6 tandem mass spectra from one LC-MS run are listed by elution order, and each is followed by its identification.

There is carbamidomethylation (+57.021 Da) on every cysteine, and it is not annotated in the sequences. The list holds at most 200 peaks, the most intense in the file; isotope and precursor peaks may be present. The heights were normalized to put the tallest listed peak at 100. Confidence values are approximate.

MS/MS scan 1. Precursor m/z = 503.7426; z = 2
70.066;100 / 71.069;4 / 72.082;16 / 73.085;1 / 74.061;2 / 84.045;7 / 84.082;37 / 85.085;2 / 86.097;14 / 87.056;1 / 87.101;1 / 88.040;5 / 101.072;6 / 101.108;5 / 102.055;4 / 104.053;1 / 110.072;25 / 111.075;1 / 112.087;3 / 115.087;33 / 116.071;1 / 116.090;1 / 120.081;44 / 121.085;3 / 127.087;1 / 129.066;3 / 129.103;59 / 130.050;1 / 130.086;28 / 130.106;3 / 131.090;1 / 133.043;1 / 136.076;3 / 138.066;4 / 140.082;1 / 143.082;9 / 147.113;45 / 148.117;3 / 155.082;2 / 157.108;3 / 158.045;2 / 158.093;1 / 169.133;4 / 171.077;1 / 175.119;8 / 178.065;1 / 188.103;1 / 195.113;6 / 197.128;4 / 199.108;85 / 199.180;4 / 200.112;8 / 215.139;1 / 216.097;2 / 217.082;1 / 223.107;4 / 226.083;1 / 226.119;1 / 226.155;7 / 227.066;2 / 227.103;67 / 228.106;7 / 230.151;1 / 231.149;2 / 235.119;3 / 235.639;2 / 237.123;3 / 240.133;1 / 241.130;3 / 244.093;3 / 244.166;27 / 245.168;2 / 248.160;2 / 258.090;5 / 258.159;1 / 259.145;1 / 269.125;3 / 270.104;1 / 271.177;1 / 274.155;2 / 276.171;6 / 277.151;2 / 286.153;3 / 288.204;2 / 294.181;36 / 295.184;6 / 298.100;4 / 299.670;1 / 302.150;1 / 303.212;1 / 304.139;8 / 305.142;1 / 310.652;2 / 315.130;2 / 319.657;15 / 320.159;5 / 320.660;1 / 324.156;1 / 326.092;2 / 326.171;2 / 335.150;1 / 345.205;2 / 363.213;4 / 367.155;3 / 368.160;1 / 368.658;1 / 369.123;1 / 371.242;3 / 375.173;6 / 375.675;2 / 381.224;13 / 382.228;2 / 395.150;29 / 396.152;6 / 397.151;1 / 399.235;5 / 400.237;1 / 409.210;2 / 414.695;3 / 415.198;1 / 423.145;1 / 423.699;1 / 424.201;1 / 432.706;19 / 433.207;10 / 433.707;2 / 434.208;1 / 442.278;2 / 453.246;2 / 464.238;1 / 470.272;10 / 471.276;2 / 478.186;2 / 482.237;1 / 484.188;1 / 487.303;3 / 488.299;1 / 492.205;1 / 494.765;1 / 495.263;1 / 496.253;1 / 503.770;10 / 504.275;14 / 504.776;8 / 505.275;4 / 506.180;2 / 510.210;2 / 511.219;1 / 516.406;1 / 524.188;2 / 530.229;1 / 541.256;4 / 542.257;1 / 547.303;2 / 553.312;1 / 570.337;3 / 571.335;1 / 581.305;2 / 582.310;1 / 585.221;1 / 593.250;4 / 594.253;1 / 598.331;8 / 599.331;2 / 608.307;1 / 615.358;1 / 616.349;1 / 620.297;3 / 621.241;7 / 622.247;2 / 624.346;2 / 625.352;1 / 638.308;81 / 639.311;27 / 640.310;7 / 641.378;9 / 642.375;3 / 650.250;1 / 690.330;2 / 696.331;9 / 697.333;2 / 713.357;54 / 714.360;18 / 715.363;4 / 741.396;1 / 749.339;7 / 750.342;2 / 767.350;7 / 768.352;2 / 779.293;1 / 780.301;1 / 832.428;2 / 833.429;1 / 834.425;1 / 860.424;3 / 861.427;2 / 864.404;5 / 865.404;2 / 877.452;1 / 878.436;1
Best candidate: (carb)-VPEPCHPK
Match probability: 99%
Close rivals: none close
Molecular formula: C43H67N13O13S
Theoretical neutral mass: 1005.4702 Da
Ion assignments: 70.066 Imm-P, 638.308 y5, 129.103 y1-H2O, 147.113 y1, 84.082 Imm-K-NH3, 115.087 a1, 395.150 int. PCH, 130.086 y1-NH3, 244.166 y2, 639.311 y5 M+1, 110.072 Imm-H, 432.706 y7^2, 72.082 Imm-V, 319.657 y5^2, 381.224 y3, 433.207 y7^2 M+1, 143.082 b1, 226.155 y2-H2O, 640.310 y5 M+2, 749.339 y6-H2O, 621.241 int. PEPCH, 84.045 Imm-E-H2O, 767.350 y6, 375.173 y6-H2O^2, 396.152 int. PCH M+1, 864.404 y7, 320.159 y5^2 M+1, 101.108 Imm-K, 541.256 y4, 102.055 Imm-E, 363.213 y3-H2O, 71.069 Imm-P M+1, 130.106 y1-H2O M+1, 148.117 y1 M+1, 382.228 y3 M+1, 750.342 y6-H2O M+1, 768.352 y6 M+1, 245.168 y2 M+1, 865.404 y7 M+1, 622.247 int. PEPCH M+1, 433.707 y7^2 M+2, 375.675 y6-H2O^2 M+1, 85.085 Imm-K-NH3 M+1, 423.699 y7-H2O^2, 116.090 a1 M+1, 131.090 y1-NH3 M+1, 542.257 y4 M+1, 240.133 b2, 484.188 int. PEPC, 397.151 int. PCH M+2, 324.156 int. PEP, 320.660 y5^2 M+2, 111.075 Imm-H M+1, 133.043 Imm-C(cam), 424.201 y7-H2O^2 M+1, 434.208 y7^2 M+3, 73.085 Imm-V M+1, 492.205 int. PCHP

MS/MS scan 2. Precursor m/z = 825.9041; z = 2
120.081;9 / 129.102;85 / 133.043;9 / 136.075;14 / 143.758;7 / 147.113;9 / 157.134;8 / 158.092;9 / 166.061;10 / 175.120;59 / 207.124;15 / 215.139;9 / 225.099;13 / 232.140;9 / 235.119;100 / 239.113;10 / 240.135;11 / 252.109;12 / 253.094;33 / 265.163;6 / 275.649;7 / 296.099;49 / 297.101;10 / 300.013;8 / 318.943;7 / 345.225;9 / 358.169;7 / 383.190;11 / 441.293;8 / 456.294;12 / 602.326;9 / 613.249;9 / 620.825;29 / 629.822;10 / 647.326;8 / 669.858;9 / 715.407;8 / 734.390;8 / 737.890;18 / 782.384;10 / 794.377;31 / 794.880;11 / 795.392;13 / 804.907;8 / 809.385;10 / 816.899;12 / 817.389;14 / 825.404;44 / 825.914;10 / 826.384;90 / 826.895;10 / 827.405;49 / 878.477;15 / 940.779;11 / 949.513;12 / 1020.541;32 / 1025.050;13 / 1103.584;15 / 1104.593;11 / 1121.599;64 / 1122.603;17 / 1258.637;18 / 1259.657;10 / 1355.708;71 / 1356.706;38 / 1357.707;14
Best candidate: (carb)-DHPHTAAYLQELGR
Match probability: 99%
Close rivals: none close
Molecular formula: C71H107N23O23
Theoretical neutral mass: 1649.7910 Da
Ion assignments: 235.119 int. HP, 1355.708 y12, 1121.599 y10, 175.120 y1, 296.099 b2, 1356.706 y12 M+1, 1020.541 y9, 620.825 y11-H2O^2, 1258.637 y11, 737.890 y13-H2O^2, 1122.603 y10 M+1, 207.124 int. HP-CO, 878.477 y7, 1103.584 y10-H2O, 1357.707 y12 M+2, 817.389 precursor-NH3^2, 136.075 Imm-Y, 949.513 y8, 816.899 precursor-H2O^2, 1104.593 y10-H2O M+1, 297.101 b2 M+1, 629.822 y11^2, 239.113 int. HT, 345.225 y3, 613.249 b5-H2O, 232.140 y2, 602.326 y5, 158.092 y1-NH3, 715.407 y6

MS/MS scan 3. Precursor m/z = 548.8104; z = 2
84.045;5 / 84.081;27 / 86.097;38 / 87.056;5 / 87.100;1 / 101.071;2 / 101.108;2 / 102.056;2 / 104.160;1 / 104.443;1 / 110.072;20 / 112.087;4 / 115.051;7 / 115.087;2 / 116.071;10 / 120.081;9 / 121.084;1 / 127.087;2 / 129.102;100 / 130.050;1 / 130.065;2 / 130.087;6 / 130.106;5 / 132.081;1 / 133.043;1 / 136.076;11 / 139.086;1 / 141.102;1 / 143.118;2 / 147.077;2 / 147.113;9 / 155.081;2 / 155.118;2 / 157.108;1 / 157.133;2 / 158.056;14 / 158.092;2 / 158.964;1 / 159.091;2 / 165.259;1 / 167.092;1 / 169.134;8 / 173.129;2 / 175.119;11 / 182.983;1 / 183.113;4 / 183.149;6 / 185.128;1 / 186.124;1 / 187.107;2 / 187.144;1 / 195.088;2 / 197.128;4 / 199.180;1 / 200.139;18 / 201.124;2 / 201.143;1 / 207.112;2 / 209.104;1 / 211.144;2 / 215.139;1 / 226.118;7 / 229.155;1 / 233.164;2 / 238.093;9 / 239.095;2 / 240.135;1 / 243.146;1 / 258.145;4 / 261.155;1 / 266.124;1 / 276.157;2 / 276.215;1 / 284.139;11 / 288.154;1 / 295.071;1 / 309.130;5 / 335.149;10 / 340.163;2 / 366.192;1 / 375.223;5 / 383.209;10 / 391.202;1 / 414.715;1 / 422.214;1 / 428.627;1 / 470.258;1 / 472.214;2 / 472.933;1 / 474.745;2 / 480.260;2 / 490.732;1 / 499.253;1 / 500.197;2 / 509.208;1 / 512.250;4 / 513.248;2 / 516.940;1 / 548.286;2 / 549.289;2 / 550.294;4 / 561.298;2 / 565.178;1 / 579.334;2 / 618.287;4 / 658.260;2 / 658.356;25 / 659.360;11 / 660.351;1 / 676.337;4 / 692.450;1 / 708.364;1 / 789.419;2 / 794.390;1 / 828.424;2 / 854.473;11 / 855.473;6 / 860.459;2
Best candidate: (carb)-AKPVPWVEK
Match probability: 99%
Close rivals: none close
Molecular formula: C52H81N13O13
Theoretical neutral mass: 1095.6077 Da
Ion assignments: 129.102 y1-H2O, 84.081 Imm-K-NH3, 658.356 y5, 854.473 y7, 659.360 y5 M+1, 147.113 y1, 115.051 b1, 226.118 b2-NH3, 130.087 y1-NH3, 855.473 y7 M+1, 87.056 a1, 375.223 y3, 84.045 Imm-E-H2O, 258.145 y2-H2O, 102.056 Imm-E, 276.157 y2, 159.091 Imm-W, 101.108 Imm-K, 561.298 y4, 243.146 b2

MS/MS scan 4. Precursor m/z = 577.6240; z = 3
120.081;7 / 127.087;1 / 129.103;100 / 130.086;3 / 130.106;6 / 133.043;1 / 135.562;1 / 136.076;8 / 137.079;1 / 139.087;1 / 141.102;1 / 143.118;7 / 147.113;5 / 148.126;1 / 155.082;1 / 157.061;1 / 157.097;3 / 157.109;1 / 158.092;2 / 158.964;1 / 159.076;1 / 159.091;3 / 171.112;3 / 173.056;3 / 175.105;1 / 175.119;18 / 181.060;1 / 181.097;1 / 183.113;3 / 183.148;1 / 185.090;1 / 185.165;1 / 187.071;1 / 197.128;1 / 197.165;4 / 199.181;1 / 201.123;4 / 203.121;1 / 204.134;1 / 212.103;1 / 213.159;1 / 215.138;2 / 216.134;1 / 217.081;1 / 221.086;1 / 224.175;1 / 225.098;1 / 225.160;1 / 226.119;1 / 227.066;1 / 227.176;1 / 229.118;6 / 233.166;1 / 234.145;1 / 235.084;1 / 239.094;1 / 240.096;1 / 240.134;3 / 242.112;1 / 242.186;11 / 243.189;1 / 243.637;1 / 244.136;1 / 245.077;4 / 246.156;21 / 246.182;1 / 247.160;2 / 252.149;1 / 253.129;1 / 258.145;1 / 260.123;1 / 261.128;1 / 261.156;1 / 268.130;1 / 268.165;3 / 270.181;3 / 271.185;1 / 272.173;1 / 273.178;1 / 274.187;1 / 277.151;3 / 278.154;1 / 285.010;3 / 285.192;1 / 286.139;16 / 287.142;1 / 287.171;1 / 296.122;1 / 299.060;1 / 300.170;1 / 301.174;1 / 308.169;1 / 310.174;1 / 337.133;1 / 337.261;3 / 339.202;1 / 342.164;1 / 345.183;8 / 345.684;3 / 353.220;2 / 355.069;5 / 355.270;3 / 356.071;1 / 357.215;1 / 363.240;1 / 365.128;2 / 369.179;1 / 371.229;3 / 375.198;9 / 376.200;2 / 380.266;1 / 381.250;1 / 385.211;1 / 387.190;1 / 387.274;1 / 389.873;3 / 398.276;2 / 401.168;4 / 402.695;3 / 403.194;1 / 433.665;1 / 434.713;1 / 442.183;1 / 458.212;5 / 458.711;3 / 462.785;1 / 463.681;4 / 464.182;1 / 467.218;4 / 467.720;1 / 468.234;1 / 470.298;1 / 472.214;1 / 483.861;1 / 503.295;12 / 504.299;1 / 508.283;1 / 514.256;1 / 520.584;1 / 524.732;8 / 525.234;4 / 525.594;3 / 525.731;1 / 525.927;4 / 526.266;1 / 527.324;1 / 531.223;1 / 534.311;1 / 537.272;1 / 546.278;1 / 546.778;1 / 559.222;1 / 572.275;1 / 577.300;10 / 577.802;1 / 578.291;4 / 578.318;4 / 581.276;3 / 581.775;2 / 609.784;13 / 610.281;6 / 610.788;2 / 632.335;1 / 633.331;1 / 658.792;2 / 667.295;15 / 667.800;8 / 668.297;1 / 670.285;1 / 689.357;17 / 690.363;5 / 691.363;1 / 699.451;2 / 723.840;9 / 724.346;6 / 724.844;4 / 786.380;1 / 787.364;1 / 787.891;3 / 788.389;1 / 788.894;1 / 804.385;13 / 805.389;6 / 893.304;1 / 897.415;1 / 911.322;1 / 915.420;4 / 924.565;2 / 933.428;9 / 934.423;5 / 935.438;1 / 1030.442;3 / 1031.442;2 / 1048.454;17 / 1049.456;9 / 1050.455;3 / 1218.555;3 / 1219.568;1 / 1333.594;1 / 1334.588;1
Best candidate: (carb)-LKLDGLDEDGEKEAR
Match probability: 99%
Close rivals: none close
Molecular formula: C71H119N21O29
Theoretical neutral mass: 1729.8483 Da
Ion assignments: 129.103 a1, 246.156 y2, 175.119 y1, 689.357 y6, 1048.454 y9, 286.139 int. LDG, 667.295 y12^2, 804.385 y7, 609.784 y11^2, 503.295 y4, 242.186 int. KL, 375.198 y3, 1049.456 y9 M+1, 723.840 y13^2, 933.428 y8, 524.732 y9^2, 345.183 y6^2, 667.800 y12^2 M+1, 143.118 int. GL-CO, 229.118 int. LD, 610.281 y11^2 M+1, 130.106 a1 M+1, 724.346 y13^2 M+1, 805.389 y7 M+1, 690.363 y6 M+1, 934.423 y8 M+1, 458.212 y8-H2O^2, 525.234 y9^2 M+1, 467.218 y8^2, 724.844 y13^2 M+2, 401.168 int. DGLD, 201.123 int. LD-CO, 245.077 int. DE, 525.927 y14^3 M+1, 915.420 y8-H2O, 268.165 b2-NH3, 1050.455 y9 M+2, 277.151 b5-NH3^2, 787.891 y14^2, 173.056 int. DG, 525.594 y14^3, 1030.442 y9-H2O, 171.112 int. GL, 581.276 y10^2, 157.097 b1, 240.134 int. EK-H2O, 1218.555 y11, 345.684 y6^2 M+1, 458.711 y8-H2O^2 M+1, 402.695 y7^2, 1031.442 y9-H2O M+1, 376.200 y3 M+1, 398.276 b3, 610.788 y11^2 M+2, 658.792 y12-NH3^2, 247.160 y2 M+1, 581.775 y10^2 M+1, 158.092 y1-NH3, 632.335 y5, 1219.568 y11 M+1, 787.364 y7-NH3, 1333.594 y12, 403.194 y7^2 M+1, 287.142 int. LDG M+1, 668.297 y12^2 M+2, 252.149 y4^2, 788.389 y14^2 M+1, 526.266 y14^3 M+2, 380.266 b3-H2O, 285.192 b2, 187.071 int. GE, 788.894 y14^2 M+2, 258.145 int. EK, 467.720 y8^2 M+1, 369.179 int. EKE-H2O, 217.081 int. DE-CO, 1334.588 y12 M+1, 159.076 int. GE-CO, 381.250 b3-NH3, 504.299 y4 M+1, 786.380 y7-H2O, 691.363 y6 M+2, 243.637 y4-NH3^2, 387.190 int. EKE, 243.189 int. KL M+1, 572.275 y10-H2O^2, 157.109 y1-H2O, 227.066 int. DE-H2O, 357.215 int. KLD

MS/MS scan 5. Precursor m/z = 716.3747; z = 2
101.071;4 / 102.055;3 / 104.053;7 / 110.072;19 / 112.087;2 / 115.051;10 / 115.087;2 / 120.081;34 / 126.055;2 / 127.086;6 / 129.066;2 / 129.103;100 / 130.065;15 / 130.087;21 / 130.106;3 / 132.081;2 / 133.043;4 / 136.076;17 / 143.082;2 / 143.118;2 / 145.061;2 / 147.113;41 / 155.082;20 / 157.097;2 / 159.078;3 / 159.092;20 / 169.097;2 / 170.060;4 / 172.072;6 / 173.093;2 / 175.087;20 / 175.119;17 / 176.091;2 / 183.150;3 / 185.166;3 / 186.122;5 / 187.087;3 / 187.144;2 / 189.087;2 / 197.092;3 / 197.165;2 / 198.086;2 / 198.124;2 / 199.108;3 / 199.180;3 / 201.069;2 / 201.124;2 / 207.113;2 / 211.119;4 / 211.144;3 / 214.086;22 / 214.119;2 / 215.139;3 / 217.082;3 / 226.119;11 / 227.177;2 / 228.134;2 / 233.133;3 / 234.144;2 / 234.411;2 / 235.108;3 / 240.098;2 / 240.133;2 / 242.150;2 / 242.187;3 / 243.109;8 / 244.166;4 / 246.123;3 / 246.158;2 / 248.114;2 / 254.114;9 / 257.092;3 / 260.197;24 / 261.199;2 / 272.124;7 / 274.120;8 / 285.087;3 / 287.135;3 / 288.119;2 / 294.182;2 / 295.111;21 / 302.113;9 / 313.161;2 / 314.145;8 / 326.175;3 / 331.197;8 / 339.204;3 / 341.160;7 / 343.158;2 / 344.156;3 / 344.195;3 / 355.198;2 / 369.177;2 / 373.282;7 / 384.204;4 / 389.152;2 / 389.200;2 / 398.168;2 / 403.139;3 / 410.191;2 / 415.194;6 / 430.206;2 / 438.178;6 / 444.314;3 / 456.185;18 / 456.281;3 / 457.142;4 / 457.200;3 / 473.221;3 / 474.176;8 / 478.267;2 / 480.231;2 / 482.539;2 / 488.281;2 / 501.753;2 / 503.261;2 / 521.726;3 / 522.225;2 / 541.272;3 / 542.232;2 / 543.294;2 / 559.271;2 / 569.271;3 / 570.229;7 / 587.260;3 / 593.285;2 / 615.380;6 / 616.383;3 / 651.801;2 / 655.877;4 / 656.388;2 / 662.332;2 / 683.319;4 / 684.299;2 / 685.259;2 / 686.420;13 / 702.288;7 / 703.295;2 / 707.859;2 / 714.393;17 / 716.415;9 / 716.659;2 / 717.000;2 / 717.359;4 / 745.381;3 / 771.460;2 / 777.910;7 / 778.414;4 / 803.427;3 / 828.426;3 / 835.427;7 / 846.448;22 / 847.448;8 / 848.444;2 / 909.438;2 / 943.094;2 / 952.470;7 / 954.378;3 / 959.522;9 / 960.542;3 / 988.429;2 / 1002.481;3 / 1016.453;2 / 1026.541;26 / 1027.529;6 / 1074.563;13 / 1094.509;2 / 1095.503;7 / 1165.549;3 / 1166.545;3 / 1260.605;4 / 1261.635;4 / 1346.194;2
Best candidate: (carb)-KWDICAGNAILK
Match probability: 99%
Close rivals: none close
Molecular formula: C63H102N18O18S
Theoretical neutral mass: 1430.7340 Da
Ion assignments: 129.103 y1-H2O, 147.113 y1, 260.197 y2, 846.448 y8, 130.087 y1-NH3, 159.092 Imm-W, 456.185 b3-NH3, 1074.563 y10, 686.420 y7, 959.522 y9, 847.448 y8 M+1, 314.145 int. AGNA, 243.109 int. AGN, 341.160 b2-NH3, 373.282 y3, 615.380 y6, 133.043 Imm-C(cam), 242.187 y2-H2O, 130.106 y1-H2O M+1, 569.271 b4-NH3, 521.726 b9-NH3^2, 616.383 y6 M+1, 403.139 int. CAGN, 444.314 y4, 473.221 b3, 707.859 precursor-NH3^2, 522.225 b9-NH3^2 M+1, 988.429 b8, 848.444 y8 M+2, 389.152 int. DIC, 261.199 y2 M+1

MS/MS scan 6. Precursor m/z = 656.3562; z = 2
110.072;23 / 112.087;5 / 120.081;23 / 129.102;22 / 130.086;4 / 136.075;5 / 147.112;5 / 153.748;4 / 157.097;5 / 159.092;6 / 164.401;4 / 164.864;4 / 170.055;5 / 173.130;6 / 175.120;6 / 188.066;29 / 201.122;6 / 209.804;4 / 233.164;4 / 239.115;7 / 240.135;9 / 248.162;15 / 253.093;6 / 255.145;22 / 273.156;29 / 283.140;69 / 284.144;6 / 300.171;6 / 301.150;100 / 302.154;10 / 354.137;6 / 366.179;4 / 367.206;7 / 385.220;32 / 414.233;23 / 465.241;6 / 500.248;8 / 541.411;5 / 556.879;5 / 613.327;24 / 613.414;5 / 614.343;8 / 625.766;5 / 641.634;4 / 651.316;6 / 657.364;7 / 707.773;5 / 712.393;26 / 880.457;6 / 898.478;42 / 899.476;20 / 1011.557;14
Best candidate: (carb)-GSLLWVLDHTK
Match probability: 99%
Close rivals: none close
Molecular formula: C60H94N16O17
Theoretical neutral mass: 1310.6983 Da
Ion assignments: 301.150 b3, 283.140 b3-H2O, 898.478 y7, 385.220 y3, 188.066 b2, 273.156 a3, 712.393 y6, 613.327 y5, 414.233 b4, 110.072 Imm-H, 129.102 y1-H2O, 899.476 y7 M+1, 248.162 y2, 1011.557 y8, 302.154 b3 M+1, 500.248 y4, 239.115 int. HT, 367.206 y3-H2O, 159.092 Imm-W, 253.093 int. DH, 201.122 int. SL, 173.130 int. SL-CO, 284.144 b3-H2O M+1, 300.171 int. LW, 880.457 y7-H2O, 147.112 y1, 170.055 b2-H2O, 366.179 int. LDH, 130.086 y1-NH3

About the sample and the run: The sample was obtained from Homo sapiens. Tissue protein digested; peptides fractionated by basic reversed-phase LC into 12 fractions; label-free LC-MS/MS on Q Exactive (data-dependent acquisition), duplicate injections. Sample conditions: material: lung tissue; clinical group: lung squamous cell carcinoma tumor; method: label-free LC-MS/MS, Q Exactive, basic reversed-phase fractionation; fraction: bRPLC fraction 12. enzyme=trypsin. Fragmentation: HCD.